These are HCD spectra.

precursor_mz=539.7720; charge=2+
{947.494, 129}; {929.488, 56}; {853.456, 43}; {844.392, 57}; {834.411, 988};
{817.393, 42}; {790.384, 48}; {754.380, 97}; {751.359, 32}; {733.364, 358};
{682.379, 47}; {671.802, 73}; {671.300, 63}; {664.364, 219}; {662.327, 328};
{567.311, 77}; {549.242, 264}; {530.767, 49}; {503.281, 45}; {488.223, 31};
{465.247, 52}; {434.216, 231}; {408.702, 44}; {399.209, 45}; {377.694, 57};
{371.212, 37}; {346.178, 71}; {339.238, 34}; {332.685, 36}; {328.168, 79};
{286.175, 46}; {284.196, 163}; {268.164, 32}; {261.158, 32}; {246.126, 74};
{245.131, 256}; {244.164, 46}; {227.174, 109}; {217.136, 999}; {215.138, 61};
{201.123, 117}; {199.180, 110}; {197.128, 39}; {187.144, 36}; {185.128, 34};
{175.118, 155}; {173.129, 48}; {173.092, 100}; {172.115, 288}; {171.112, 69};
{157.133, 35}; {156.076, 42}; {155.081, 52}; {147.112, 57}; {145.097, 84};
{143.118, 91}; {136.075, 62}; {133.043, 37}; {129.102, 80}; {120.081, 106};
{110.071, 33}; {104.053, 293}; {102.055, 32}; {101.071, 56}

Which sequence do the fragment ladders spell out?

Precursor: m/z 539.7720; charge: 2+; neutral mass: 1077.529 Da.

From a start of water plus a proton (19.018), the y ions read from the C-terminal end:
y1 175.118: +156.100 = R
y3 434.216: +259.098 = maybe C(+57.02) + V, or M + Q; order not shown
y4 549.242: +115.026 = D
y5 662.327: +113.085 = L/I
y6 733.364: +71.037 = A
y7 834.411: +101.047 = T
y8 947.494: +113.083 = L/I
Last y ion to whole peptide (MH+): 131.04 = M

The b ions, taken from the N-terminus, build up from a proton (1.007):
b2 245.131: +244.124 = maybe F + P, or L/I + M; order not shown
b3 346.178: +101.047 = T

These steps get as far as MLTALD[259.098 Da]R, leaving the gaps open. Leu and Ile weigh the same, so both are written L.

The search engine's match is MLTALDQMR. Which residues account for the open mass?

259.098 Da is QM, whose residues add up to 259.099.
Its calculated mass is 1077.531 Da, and the precursor gives 1077.529.

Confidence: confident
Peak identities: {"Q immonium": 101.071, "M immonium": 104.053, "int(TA-CO)": 145.097, "int(TA-H2O)": 155.081, "int(AL-CO)": 157.133, "int(TA)": 173.092, "y(1)": 175.118, "int(AL)": 185.128, "int(LT-CO)": 187.144, "int(LT-H2O)": 197.128, "int(LT)": 215.138, "a(2)": 217.136, "b(2)": 245.131, "int(LTA-H2O)": 268.164, "int(LTA)": 286.175, "b(3)-H2O": 328.168, "b(3)": 346.178, "b(4)-H2O": 399.209, "y(7)-H2O++": 408.702, "y(3)": 434.216, "y(8)-H2O++": 465.247, "p-H2O++": 530.767, "y(4)": 549.242, "y(5)": 662.327, "y(6)": 733.364, "y(7)": 834.411, "y(8)-H2O": 929.488, "y(8)": 947.494}